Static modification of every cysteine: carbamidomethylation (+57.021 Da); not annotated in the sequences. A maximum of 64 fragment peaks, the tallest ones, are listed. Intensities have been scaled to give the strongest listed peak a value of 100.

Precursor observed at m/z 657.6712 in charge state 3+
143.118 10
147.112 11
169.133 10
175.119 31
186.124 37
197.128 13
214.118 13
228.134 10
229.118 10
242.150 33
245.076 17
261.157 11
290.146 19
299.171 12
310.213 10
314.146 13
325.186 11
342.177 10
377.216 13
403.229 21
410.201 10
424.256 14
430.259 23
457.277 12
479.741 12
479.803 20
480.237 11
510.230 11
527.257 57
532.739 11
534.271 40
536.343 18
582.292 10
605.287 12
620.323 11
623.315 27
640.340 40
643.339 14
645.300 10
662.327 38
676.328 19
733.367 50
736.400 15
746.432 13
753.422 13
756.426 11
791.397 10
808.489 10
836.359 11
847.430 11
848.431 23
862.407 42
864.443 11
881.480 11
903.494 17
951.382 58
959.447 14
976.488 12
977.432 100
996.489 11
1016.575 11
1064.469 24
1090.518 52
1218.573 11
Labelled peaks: y(1) +R = 175.119 | y(2) +D = 290.146 | y(3) +L = 403.229 | y(4) +M = 534.271 | y(5) +Q = 662.327 | y(6) +A = 733.367 | y(7) +E = 862.407 | y(8) +D = 977.432 | y(9) +I = 1090.518 | y(10) +Q = 1218.573 | b(2) +NV = 214.118 | b(3) +Q = 342.177 | b(5) +NA = 527.257 | b(6) +I = 640.340 | b(7) +L = 753.422 | b(8) +Q = 881.480 | y(5)-NH3 = 645.300 | b(5)-NH3 = 510.230 | b(6)-NH3 = 623.315 | b(7)-NH3 = 736.400 | a(2) = 186.124 | internal VQ = 228.134 | internal ID = 229.118 | internal LQ = 242.150 | internal DE = 245.076 | internal NAI = 299.171 | internal QNA = 314.146
Likeliest peptide: NVQNAILQIDEAQMLDR
Chance of being right: 99%
Alternative assignments: none
Calculated monoisotopic mass: 1969.9891 Da
Precursor mass error: +1.3 ppm
Bond coverage: 14 of 16
Protein's organism: Nezara viridula
Order not fixed by the main ion series: N1-V2, N4-A5

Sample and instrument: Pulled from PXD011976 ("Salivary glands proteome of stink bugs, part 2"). The biological source of the sample is Nezara viridula. Conditions of this sample: material: salivary glands; sex and stage: mature female; extract: soluble protein extract, trypsin digest. The sample was digested using trypsin. The peptides were measured on Q Exactive Plus.